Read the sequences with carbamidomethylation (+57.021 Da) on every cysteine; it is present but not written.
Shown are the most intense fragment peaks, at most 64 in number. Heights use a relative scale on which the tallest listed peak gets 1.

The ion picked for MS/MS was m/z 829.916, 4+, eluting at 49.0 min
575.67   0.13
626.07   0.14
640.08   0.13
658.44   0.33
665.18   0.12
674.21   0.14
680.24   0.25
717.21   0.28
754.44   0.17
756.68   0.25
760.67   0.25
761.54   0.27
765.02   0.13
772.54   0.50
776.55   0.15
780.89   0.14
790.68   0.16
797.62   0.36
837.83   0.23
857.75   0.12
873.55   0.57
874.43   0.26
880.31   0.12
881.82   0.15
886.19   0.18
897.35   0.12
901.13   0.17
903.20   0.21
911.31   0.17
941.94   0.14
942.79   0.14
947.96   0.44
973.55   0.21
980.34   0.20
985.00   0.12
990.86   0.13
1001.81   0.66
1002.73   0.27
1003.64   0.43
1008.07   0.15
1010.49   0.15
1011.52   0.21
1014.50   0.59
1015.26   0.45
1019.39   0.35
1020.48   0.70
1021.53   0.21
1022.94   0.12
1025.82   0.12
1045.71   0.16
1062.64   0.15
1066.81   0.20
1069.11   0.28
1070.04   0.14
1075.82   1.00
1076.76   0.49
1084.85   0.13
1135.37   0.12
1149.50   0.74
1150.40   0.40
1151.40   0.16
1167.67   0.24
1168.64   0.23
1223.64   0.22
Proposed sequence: IYSLWEHSTKNHLQLEGLFFTNGEHTSK
Chance of being right: 0.99
Modifications: none; Chemical formula: C151H222N40O45; Share of listed intensity explained: 39%; Cleavages seen: 11 of 27; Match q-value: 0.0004; Neutral mass: 3315.635 Da; Order taken from the database: I1-Y2, S3-L4, W5-H12, L13-Q14, L15-E16, G23-K28
Fragment matches: 658.44 [y6], 754.44 [y7-H2O], 772.54 [y7], 790.68 [y14 2+], 873.55 [y8], 874.43 [y8 isotope], 911.31 [y16 2+], 947.96 [y24 3+], 990.86 [b16 2+], 1014.50 [y26 3+], 1019.39 [b17 2+], 1020.48 [y9], 1021.53 [y9 isotope], 1075.82 [b18 2+], 1149.50 [b19 2+], 1167.67 [y10]

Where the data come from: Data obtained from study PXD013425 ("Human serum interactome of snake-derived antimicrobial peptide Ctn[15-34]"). The sample material stems from Homo sapiens. The protease here was trypsin. Instrument = LTQ Orbitrap Velos; fragmentation = CID. The fragment scans are low resolution (about ±0.5 m/z).